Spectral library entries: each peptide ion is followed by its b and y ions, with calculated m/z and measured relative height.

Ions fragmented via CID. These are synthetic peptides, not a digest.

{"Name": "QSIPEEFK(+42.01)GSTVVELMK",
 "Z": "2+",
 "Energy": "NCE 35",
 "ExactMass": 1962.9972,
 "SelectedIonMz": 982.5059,
 "mz_array": [329.182,391.237,520.280,529.761,555.277,619.348,623.801,673.335,684.320,705.371,718.417,722.870,769.892,787.391,818.419,819.464,831.388,843.933,874.961,906.496,909.453,918.477,963.518,1001.494,1058.515,1133.623,1246.595,1280.692,1409.734,1444.732,1573.774,1635.830,1686.859,1817.899],
 "intensity_array": [4,2,8,1,1,5,2,6,1,2,4,4,1,2,100,7,3,3,12,5,4,10,38,2,2,12,2,13,7,1,1,30,1,2],
 "assignment": ["b3","y3","y4","b9++","b5","y5","b11++","b12++","b6","y12++","y6","b13++","y13++","b14++","y14++","y7","b7","b15++","y15++","y8","b16++","y16++","y9","b8","b9","y10","b11","y11","y12","b13","b14","y14","b15","b16"]}

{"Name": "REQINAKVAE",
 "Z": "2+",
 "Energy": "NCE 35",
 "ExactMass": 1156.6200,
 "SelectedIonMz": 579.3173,
 "mz_array": [219.098,286.151,318.166,356.690,414.210,420.738,446.261,470.272,505.791,517.298,527.294,631.341,641.337,712.374,840.469,939.537],
 "intensity_array": [3,2,4,2,4,3,4,100,40,2,11,2,12,33,37,4],
 "assignment": ["y2","b2","y3","b6++","b3","b7++","y4","b8++","b9++","y5","b4","y6","b5","b6","b7","b8"]}

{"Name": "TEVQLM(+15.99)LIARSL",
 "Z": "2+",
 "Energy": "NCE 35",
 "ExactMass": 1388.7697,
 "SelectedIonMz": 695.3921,
 "mz_array": [219.134,231.098,330.166,375.235,410.241,446.272,458.225,466.784,530.813,559.356,571.309,580.347,586.329,629.845,672.440,718.344,819.476,831.428,932.560,944.512,1015.549,1060.618,1159.687,1171.650,1258.682],
 "intensity_array": [2,5,3,19,4,26,4,2,4,9,8,18,100,90,16,4,8,8,7,26,16,6,4,12,2],
 "assignment": ["y2","b2","b3","y3","y7++","y4","b4","y8++","y9++","y5","b5","y10++","b10++","b11++","y6","b6","y7","b7","y8","b8","b9","y9","y10","b10","b11"]}

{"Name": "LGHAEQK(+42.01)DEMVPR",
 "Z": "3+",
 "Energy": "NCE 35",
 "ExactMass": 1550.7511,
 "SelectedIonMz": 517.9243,
 "mz_array": [175.119,186.124,251.644,272.172,308.172,316.165,318.659,371.240,373.679,379.209,403.711,458.731,461.225,502.281,508.251,522.761,525.746,587.282,591.266,622.801,631.323,636.310,640.801,689.327,691.330,719.841,746.350,806.416,916.456,921.442,1050.485,1181.526],
 "intensity_array": [5,1,2,56,3,3,4,63,9,5,54,16,100,77,52,2,21,3,53,4,52,18,33,4,3,9,54,14,2,8,4,2],
 "assignment": ["y1","y3++","y4++","y2","b3","y5++","b6++","y3","y6++","b4","b7++","y7++","b8++","y4","b5","y8++","b9++","y9++","b10++","y10++","y5","b6","b11++","b12++","y11++","y12++","y6","b7","y7","b8","b9","b10"]}

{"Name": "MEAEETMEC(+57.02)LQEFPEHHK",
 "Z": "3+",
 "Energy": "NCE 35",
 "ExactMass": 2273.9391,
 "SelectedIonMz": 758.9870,
 "mz_array": [261.090,332.127,397.701,461.170,526.251,582.793,590.213,647.326,662.809,691.260,727.330,792.850,794.394,822.301,843.374,907.895,951.343,972.417,996.395,1007.935,1064.924,1072.457],
 "intensity_array": [8,3,1,2,1,5,5,3,4,4,8,8,4,1,17,22,2,19,2,100,2,19],
 "assignment": ["b2","b3","y6++","b4","y8++","y9++","b5","y5","y10++","b6","y11++","y12++","y6","b7","y13++","y14++","b8","y15++","b16++","y16++","b17++","y17++"]}

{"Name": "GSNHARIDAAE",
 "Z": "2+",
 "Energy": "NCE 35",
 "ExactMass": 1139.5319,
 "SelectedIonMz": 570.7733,
 "mz_array": [219.098,312.154,368.696,396.163,405.162,426.210,441.725,461.728,467.200,497.247,498.746,518.246,542.263,623.301,674.347,736.385,745.384,851.412,882.443,922.449,993.486],
 "intensity_array": [8,4,3,4,4,26,14,50,5,100,13,5,2,5,6,6,13,6,4,10,10],
 "assignment": ["y2","b6++","b7++","b4","y4","b8++","y8++","b9++","b5","b10++","y9++","y5","y10++","b6","y6","b7","y7","b8","y8","b9","b10"]}

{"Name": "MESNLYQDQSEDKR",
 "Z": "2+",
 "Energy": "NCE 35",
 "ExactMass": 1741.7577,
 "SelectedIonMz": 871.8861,
 "mz_array": [303.214,348.122,418.241,439.204,462.165,547.283,575.249,634.315,641.307,698.329,738.313,741.845,762.374,784.830,806.366,877.401,981.398,1005.460,1109.457,1168.523,1281.607,1440.558,1482.682],
 "intensity_array": [31,9,9,6,9,9,16,38,12,22,6,100,75,12,19,6,31,56,9,84,12,25,9],
 "assignment": ["y2","b3","y3","y7++","b4","y4","b5","y5","y10++","y11++","b6","y12++","y6","b13++","y13++","y7","b8","y8","b9","y9","y10","b12","y12"]}

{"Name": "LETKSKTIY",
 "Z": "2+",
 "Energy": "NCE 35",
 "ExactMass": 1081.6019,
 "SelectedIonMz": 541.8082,
 "mz_array": [182.081,243.134,295.165,344.182,370.221,394.729,396.213,420.745,451.271,472.277,485.266,524.308,559.309,611.340,687.404,739.435,788.451,840.483,901.535,969.525],
 "intensity_array": [16,42,8,8,3,6,2,100,51,6,13,20,8,38,21,18,22,90,32,4],
 "assignment": ["y1","b2","y2","b3","y6++","b7++","y3","y7++","b8++","b4","y8++","y4","b5","y5","b6","y6","b7","y7","b8","y8"]}

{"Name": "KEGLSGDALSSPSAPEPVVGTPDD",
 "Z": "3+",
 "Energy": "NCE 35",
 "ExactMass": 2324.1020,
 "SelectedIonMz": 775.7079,
 "mz_array": [346.124,436.230,447.172,479.746,504.194,515.282,523.262,603.262,615.304,650.823,687.331,699.349,702.330,758.368,763.870,799.383,812.397,861.931,871.452,911.465,939.976,958.484,990.500,1025.479,1045.516,1096.516,1280.600,1300.638,1367.633,1454.665],
 "intensity_array": [30,1,2,3,19,1,4,12,4,14,4,1,2,14,24,7,1,29,4,75,8,4,100,14,6,8,4,3,3,2],
 "assignment": ["y3","b9++","y4","b10++","y5","b5","b11++","y6","b13++","b14++","b7","b15++","y7","b8","b16++","y8","b17++","b18++","b9","b19++","b20++","b10","b21++","y10","b11","y11","y13","b14","y14","y15"]}

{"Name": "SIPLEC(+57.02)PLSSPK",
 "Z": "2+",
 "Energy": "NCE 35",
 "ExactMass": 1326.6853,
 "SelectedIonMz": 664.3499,
 "mz_array": [564.292,788.397,917.440,1127.577],
 "intensity_array": [100,3,2,3],
 "assignment": ["y10++","y7","y8","y10"]}